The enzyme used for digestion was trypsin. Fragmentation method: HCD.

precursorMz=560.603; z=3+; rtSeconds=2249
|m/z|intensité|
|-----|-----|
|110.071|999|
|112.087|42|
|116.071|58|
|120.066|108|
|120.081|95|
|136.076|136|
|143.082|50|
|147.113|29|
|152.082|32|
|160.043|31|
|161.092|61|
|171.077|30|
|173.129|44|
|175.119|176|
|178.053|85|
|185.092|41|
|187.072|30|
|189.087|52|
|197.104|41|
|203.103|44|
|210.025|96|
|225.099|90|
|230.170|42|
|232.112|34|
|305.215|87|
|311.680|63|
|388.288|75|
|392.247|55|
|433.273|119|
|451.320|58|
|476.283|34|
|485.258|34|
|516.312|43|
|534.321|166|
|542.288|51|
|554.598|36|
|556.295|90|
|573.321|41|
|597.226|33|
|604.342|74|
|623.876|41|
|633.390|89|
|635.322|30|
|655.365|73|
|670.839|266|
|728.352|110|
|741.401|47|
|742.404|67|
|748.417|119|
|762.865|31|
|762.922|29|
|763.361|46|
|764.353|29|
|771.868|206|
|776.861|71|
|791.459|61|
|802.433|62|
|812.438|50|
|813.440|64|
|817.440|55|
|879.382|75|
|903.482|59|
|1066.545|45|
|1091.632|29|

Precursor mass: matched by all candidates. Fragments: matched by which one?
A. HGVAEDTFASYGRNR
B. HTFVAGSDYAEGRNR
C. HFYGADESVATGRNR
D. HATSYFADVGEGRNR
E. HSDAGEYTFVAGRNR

The answer is HSDAGEYTFVAGRNR, option E. Matched b and y fragment ions: 2 for A, 4 for B, 2 for C, 2 for D and 9 for E.

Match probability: 99%
Ion assignments: imm(H) at 110.071 | imm(R-NH3) at 112.087 | imm(F) at 120.081 | imm(Y) at 136.076 | y1+ at 175.119 | internal DA at 187.072 | a2+ at 197.104 | b2+ at 225.099 | y4-NH3+ at 485.258 | y9++ at 542.288 | parent-H2O+++ at 554.598 | y5-NH3+ at 556.295 | y5+ at 573.321 | b6+ at 597.226 | y11++ at 635.322 | y6-NH3+ at 655.365 | y12++ at 670.839 | y13++ at 728.352 | y14-H2O++ at 762.865 | y14-NH3++ at 763.361 | y14++ at 771.868 | y7-NH3+ at 802.433 | y8-NH3+ at 903.482 | y9-NH3+ at 1066.545